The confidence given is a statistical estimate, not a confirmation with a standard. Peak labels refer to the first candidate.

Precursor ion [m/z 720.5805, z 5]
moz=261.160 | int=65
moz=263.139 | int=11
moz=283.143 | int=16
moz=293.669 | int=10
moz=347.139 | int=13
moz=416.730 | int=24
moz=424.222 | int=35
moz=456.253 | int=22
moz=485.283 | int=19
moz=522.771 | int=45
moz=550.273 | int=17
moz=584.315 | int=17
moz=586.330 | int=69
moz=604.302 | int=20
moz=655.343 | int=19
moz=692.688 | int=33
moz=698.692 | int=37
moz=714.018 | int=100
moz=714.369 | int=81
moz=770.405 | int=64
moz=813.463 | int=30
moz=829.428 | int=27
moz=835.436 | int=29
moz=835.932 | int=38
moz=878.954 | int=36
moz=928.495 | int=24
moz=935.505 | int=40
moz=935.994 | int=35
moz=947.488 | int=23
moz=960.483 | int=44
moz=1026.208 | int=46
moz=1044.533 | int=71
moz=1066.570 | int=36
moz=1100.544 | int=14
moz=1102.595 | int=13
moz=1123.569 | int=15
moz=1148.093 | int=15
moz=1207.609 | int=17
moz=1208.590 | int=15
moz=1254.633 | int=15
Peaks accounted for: y7++ = 416.73 | y8 = 947.49 | y9 = 1044.53 | y9++ = 522.77 | y10 = 1207.61 | y10++ = 604.30 | y26+++ = 1026.21 | b2 = 261.16 | b3 = 424.22
Match: LFYVPQRPYMTLGTLRDQVIYPDGKEDQKK (60%); or another sequence or form (40%)

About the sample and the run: The sample under study is from Mus musculus. Sample conditions: material: nuclear extract; extract: GFP-trap immunoprecipitate. For digestion, trypsin was used. Acquired on Q Exactive HF-X with HCD.